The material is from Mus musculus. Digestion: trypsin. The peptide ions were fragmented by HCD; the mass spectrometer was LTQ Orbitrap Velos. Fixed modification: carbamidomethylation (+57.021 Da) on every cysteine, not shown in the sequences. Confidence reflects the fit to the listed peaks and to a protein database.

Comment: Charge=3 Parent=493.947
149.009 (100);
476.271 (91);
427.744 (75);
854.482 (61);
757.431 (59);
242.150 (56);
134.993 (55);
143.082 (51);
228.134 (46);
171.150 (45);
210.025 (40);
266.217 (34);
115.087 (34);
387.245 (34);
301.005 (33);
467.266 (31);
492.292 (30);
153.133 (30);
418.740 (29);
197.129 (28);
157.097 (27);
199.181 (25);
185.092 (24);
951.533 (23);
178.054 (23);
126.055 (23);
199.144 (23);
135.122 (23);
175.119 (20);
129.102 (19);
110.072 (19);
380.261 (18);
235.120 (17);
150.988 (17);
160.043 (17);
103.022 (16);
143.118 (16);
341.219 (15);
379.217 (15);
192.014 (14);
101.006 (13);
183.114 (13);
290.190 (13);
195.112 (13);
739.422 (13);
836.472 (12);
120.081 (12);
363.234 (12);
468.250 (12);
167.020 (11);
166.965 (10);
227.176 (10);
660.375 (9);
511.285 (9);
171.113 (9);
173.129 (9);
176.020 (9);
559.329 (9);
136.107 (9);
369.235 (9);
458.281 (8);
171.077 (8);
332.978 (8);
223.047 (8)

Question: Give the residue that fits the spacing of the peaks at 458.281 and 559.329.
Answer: Observed difference: 101.048. Matching residue: threonine (T). Residue mass: 101.048.

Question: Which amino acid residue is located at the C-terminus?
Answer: K, that is, lysine.

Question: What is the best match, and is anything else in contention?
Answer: {"AAVVTSPPPTTAPHK[+6.0201]": "99%"}

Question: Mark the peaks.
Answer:
476.271 y9²⁺
427.744 y8²⁺
854.482 y8
757.431 y7
242.150 b3
143.082 b2
171.150 int VV-CO
115.087 a2
387.245 y3
467.266 y9-H2O²⁺
153.133 y1
418.740 y8-H2O²⁺
157.097 int SP-CO
185.092 int SP
951.533 y9
199.144 int VV
135.122 y1-H2O
110.072 immonium H
235.120 int PH
143.118 int AV-CO
341.219 b4
379.217 y7²⁺
290.190 y2
195.112 int PP
739.422 y7-H2O
836.472 y8-H2O
660.375 y6
511.285 b6-H2O
171.113 int AV
559.329 y5
136.107 y1-NH3
369.235 y3-H2O
458.281 y4

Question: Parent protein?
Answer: Alpha-adducin (Add1, Q9QYC0), residues 7 to 21.

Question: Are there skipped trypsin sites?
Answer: Missed sites: 0.

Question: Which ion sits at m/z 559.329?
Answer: That peak, m/z 559.329, is y5: the last 5 residues (TAPHK), charge 1+.

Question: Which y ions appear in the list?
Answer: y1, y2, y3, y4, y5, y6, y7, y8 and y9.